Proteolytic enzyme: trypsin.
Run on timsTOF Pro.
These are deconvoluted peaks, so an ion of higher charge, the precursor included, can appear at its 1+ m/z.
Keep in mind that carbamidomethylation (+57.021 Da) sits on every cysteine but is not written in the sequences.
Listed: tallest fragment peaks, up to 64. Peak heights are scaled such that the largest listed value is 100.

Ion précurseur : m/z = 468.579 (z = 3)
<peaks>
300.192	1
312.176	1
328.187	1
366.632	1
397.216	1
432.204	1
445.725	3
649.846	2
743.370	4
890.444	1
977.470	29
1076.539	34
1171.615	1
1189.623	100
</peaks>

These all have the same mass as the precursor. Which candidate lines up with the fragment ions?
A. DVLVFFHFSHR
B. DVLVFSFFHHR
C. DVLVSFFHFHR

Candidate C, DVLVSFFHFHR.

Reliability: near certain, 99%
Identified fragments: a(3)+ (300.192); y(2)+ (312.176); b(3)+ (328.187); int. FFH (432.204); y(6)++ (445.725); y(5)+ (743.370); y(6)+ (890.444); y(7)+ (977.470); y(8)+ (1076.539); y(9)-H2O+ (1171.615); y(9)+ (1189.623)